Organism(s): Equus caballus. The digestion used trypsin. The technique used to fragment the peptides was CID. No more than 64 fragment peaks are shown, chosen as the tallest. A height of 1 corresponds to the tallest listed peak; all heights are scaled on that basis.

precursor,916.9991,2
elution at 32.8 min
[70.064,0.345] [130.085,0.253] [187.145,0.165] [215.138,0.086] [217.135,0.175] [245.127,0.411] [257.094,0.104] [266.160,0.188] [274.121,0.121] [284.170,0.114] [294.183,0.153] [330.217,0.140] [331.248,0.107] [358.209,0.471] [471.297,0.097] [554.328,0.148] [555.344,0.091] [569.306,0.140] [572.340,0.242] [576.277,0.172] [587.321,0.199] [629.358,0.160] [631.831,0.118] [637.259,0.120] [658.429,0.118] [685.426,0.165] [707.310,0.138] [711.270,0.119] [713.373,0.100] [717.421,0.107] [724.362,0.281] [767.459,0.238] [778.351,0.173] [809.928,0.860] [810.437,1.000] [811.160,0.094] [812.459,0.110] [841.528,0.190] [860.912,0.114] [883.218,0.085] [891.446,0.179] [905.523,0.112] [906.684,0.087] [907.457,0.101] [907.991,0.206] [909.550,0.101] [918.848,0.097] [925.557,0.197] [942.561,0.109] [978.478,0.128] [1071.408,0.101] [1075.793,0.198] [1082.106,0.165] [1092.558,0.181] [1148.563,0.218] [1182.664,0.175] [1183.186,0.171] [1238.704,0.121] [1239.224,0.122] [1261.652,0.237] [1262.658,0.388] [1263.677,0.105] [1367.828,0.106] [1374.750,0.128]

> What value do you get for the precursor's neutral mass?
1831.984 Da, from (m/z − 1.00728) × 2.

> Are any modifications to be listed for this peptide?
No, none.

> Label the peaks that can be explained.
809.928 y14 2+, 358.209 int. PFI, 70.064 imm. P, 130.085 y1-NH3, 572.340 b5, 1261.652 y11, 1148.563 y10, 907.991 prec-H2O 2+, 266.160 y2-H2O, 891.446 y7, 778.351 y6, 576.277 y4, 187.145 a2, 685.426 b6, 294.183 b3-H2O, 554.328 b5-H2O, 707.310 y5, 1374.750 y12, 284.170 y2, 942.561 b9, 471.297 int. PFIL, 215.138 b2

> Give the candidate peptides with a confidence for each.
LTPFILGSLIAMYEHK (confident)

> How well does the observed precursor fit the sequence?
By calculation the m/z is 917.0026, which means an error of -3.8 ppm.

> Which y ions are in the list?
y2, y4, y5, y6, y7, y10, y11, y12 and y14.

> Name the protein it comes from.
Glucose-6-phosphate isomerase (GPI, A0A9L0SXU9), residues 570 to 585 (not unique: other genes encoding it, 1).

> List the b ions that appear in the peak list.
b2, b5, b6 and b9.